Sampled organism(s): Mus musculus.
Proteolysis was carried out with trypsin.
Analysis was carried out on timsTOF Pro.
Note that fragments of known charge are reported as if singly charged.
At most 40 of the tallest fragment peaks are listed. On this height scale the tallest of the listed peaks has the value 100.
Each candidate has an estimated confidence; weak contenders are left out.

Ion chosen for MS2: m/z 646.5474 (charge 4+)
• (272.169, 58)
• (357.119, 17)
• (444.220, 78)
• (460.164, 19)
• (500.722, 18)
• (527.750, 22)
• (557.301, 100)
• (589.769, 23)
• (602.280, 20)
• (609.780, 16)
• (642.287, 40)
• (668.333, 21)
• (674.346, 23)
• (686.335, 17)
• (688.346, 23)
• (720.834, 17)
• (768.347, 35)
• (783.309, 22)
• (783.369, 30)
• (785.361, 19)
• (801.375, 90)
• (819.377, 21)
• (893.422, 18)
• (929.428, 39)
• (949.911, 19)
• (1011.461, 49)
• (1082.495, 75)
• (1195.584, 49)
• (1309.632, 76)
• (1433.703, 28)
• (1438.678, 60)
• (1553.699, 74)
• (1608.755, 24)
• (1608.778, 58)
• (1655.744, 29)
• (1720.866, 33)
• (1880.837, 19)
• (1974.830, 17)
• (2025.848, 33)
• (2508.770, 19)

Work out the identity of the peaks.
272.169 -> y2, 444.220 -> y4, 557.301 -> y5, 686.335 -> y6, 801.375 -> y7, 929.428 -> y8, 1011.461 -> b9, 1082.495 -> b10, 1195.584 -> b11, 1309.632 -> b12, 1438.678 -> b13, 1553.699 -> b14, 668.333 -> y6-18, 783.369 -> y7-18, 768.347 -> b14-18^2, 819.377 -> b15-17^2, 1880.837 -> b17-17, 642.287 -> prec-17^4, 460.164 -> int. NEDT

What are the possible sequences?
KDAQMVHSNALNEDTQDELGDPR (0.99)

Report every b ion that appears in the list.
b9, b10, b11, b12, b13 and b14.

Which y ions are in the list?
y2, y4, y5, y6, y7 and y8.

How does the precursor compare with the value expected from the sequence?
The calculated m/z equals 646.5490; accordingly, the error equals -2.4 ppm.

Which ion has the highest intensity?
Peak m/z 557.301 -> y5: the last 5 residues (LGDPR), charge 1+.